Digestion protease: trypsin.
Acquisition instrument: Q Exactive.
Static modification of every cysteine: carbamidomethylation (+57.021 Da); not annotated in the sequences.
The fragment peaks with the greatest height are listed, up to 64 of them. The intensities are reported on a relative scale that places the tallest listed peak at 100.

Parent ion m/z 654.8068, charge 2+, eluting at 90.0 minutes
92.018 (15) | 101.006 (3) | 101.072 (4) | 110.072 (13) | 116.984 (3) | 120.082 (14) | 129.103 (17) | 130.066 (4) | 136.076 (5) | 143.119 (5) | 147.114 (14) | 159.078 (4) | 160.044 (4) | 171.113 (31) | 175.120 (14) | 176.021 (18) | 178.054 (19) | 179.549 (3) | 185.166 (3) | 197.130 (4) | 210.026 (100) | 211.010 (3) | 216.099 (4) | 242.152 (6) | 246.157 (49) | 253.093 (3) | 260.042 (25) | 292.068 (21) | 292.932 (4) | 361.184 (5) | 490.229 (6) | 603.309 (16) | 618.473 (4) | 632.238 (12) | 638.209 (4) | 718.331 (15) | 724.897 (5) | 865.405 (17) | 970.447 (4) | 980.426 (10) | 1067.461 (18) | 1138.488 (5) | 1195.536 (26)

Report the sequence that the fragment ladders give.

The precursor at m/z 654.8068 with charge 2+ has a neutral mass of 1307.599 Da.

From the C-terminus, the y series, with water plus one proton (19.018) as its origin:
y1 175.120: +156.102 = R
y2 246.157: +71.037 = A
y3 361.184: +115.027 = perhaps D
y4 490.229: +129.045 = E
y5 603.309: +113.080 = L/I
y6 718.331: +115.022 = D
y7 865.405: +147.074 = F
y8 980.426: +115.021 = D
y9 1067.461: +87.035 = S
y10 1138.488: +71.027 = A
Final y -> MH+: 170.12 = a gap that fits A + V, or G + L/I (order open)

The b ladder begins at 1.007 (a proton) and is read from the N-terminus:
b2 171.113: +170.106 = a gap that fits A + V, or G + L/I (order open)
b3 242.152: +71.039 = A

So far the sequence reads (170.106 Da)ASDFDLE(115.027 Da)AR, with masses in place of the unread parts. L stands for leucine or isoleucine, which have the same mass.

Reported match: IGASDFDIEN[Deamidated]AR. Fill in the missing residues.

Gap 170.106 -> IG (170.106)
Gap 115.027 -> N[Deamidated] (115.027)
Its calculated mass is 1307.599 Da, and the precursor gives 1307.599.

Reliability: 99%
Fragment assignments:
120.082: Imm-F
143.119: a2
159.078: internal-AS
171.113: b2
175.120: y1
216.099: internal-GAS
242.152: b3
246.157: y2
361.184: y3
490.229: y4
603.309: y5
718.331: y6
865.405: y7
980.426: y8
1067.461: y9
1138.488: y10
1195.536: y11